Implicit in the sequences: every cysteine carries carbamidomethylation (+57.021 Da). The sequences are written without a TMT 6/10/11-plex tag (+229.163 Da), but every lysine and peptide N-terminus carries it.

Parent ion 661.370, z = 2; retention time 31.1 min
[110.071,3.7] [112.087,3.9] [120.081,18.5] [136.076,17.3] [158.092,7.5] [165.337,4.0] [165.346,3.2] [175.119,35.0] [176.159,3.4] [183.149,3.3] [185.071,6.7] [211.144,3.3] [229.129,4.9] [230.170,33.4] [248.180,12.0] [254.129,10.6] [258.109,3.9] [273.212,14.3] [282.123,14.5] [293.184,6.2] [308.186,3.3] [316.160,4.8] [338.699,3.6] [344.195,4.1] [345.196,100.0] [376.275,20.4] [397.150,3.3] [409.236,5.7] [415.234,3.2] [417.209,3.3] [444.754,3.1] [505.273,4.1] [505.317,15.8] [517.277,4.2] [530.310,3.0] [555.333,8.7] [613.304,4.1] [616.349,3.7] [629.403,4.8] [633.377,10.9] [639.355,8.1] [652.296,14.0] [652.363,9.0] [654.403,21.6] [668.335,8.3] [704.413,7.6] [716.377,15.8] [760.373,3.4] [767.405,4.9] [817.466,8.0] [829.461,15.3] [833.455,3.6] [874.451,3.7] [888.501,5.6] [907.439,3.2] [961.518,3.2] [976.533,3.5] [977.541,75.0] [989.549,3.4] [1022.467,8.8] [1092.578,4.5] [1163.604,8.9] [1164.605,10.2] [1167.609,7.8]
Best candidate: DPLVYATSAR
Confidence in the match: 0.99
Bond coverage: 7 of 9
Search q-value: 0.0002
Source protein: tRNA (guanine-N(1)-)-methyltransferase (trmD, A0ABX6NHV9)
Protein positions: 357-366
Organism: Oceanidesulfovibrio marinus
Precursor neutral mass: 1320.725 Da
Residues the ladder does not order: P2-L3, S8-A9
What each peak is: 112.087 = immonium R-NH3, 136.076 = immonium Y, 158.092 = y_1-NH3, 175.119 = y_1, 183.149 = int(PL-CO), 211.144 = int(PL), 229.129 = y_2-NH3, 230.170 = cleaved tag, 316.160 = y_3-NH3, 345.196 = b_1, 417.209 = y_4-NH3, 505.273 = y_5, 555.333 = b_3, 652.363 = precursor-H2O++, 654.403 = b_4, 668.335 = y_6, 767.405 = y_7, 817.466 = b_5, 888.501 = b_6, 977.541 = y_9, 989.549 = b_7

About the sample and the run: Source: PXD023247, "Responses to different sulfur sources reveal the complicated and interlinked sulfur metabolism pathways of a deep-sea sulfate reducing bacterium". Source organism: Oceanidesulfovibrio marinus. Sample details: run type: fraction series; strain: CS1; material: cells. Enzyme used for proteolysis: trypsin. Setup: Q Exactive Plus, HCD.